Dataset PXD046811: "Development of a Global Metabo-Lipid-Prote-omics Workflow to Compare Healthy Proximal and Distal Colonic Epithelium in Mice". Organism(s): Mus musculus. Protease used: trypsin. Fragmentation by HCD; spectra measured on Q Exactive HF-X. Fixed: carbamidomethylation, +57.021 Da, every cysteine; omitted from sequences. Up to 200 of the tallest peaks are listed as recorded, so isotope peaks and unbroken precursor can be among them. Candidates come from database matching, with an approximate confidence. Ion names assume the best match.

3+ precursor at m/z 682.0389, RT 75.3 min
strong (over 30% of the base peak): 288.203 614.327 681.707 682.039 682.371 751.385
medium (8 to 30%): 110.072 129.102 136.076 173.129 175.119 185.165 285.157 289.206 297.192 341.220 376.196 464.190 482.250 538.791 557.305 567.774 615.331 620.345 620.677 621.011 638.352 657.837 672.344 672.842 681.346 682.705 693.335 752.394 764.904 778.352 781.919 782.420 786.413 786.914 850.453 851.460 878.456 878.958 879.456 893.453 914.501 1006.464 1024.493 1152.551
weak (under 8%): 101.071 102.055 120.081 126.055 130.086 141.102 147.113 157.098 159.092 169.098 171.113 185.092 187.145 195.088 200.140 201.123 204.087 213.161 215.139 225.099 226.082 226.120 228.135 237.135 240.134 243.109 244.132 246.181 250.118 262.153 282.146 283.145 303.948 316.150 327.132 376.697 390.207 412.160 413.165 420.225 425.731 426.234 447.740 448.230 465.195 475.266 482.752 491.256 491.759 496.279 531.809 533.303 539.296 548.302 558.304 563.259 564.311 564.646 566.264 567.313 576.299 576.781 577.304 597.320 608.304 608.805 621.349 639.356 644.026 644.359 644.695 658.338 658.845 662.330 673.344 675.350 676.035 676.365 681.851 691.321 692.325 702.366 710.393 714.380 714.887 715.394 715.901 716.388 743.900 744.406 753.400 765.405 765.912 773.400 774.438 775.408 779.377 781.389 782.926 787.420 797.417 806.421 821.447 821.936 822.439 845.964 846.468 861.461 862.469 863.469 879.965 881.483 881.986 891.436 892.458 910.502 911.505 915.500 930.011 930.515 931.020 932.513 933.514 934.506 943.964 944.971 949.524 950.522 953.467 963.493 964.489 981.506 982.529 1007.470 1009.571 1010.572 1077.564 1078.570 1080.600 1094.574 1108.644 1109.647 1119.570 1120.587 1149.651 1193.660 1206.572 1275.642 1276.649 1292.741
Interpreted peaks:
- y1, 175.119
- y2, 288.203
- y5, 557.305
- y6, 614.327
- y7, 751.385
- y7²⁺, 376.196
- y8, 850.453
- y8²⁺, 425.731
- y9, 949.524
- y9²⁺, 475.266
- y10²⁺, 531.809
- y15²⁺, 781.919
- y16²⁺, 845.964
- y17²⁺, 881.483
- y18²⁺, 930.011
- y18³⁺, 620.345
- y19³⁺, 644.026
- b17²⁺, 821.447
- y15-NH3²⁺, 773.400
- b11-H2O, 1077.564
- b13-H2O²⁺, 638.352
- p-H2O³⁺, 676.035
- p-NH3³⁺, 676.365
- p³⁺, 682.039
- int(APA), 240.134
- int(PAK), 297.192
- int(GPGD), 327.132
- imm(E), 102.055
- imm(H), 110.072
- y2 isotope, 289.206
- y7²⁺ isotope, 376.697
- y8²⁺ isotope, 426.234
- y5 isotope, 558.304
- y6 isotope, 615.331
- y18³⁺ isotope, 620.677
- y18³⁺ 2nd isotope, 621.011
- y18³⁺ 3rd isotope, 621.349
- y19³⁺ isotope, 644.359
- y19³⁺ 2nd isotope, 644.695
- p³⁺ isotope, 682.371
- p³⁺ 2nd isotope, 682.705
- y7 isotope, 752.394
- y7 2nd isotope, 753.400
- y15²⁺ isotope, 782.420
- y15²⁺ 2nd isotope, 782.926
- y16²⁺ isotope, 846.468
- y8 isotope, 851.460
- y17²⁺ isotope, 881.986
- y18²⁺ isotope, 930.515
- y18²⁺ 2nd isotope, 931.020
- y9 isotope, 950.522
- b11-H2O isotope, 1078.570
Rank 1: [+43.0058]-AAPAKGENLSLVVHGPGDIR [fairly high, 85%]
Monoisotopic mass: 2043.0861 Da
Precursor mass error: +4.3 ppm
Matched intensity: 42%
Bond coverage: 14 of 19
Neutral mass: 2043.095 Da
Stretches of unproven order: G6-S10, P16-G17